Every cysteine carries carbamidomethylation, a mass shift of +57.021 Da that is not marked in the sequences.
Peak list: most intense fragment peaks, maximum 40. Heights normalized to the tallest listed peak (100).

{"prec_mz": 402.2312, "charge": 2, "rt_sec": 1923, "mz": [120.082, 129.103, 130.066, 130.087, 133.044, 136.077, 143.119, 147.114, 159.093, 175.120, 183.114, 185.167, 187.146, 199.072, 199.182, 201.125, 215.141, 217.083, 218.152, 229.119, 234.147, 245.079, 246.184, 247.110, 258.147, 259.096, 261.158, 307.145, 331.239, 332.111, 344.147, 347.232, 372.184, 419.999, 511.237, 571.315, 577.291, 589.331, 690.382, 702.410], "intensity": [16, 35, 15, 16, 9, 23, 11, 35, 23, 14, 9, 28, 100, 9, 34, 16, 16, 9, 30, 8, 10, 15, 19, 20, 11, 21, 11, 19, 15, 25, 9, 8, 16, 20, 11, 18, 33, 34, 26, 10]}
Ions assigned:
y1	147.114
y2	218.152
y3	331.239
y5	589.331
y6	702.410
b2	215.141
y1-H2O	129.103
y1-NH3	130.087
y2-NH3	201.125
y5-H2O	571.315
a2	187.146
Putative peptide: TLEEIAK 0.98
Formula: C35H62N8O13
Calculated monoisotopic mass: 802.4436 Da
Precursor error: +5.2 ppm
Explained intensity: 40%
Cleavages seen: 5 of 6
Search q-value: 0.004
Neutral mass: 802.448 Da
Stretches of unproven order: none

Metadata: The enzyme used for digestion was trypsin. The spectra come from Orbitrap Fusion Lumos, and fragmentation was by HCD.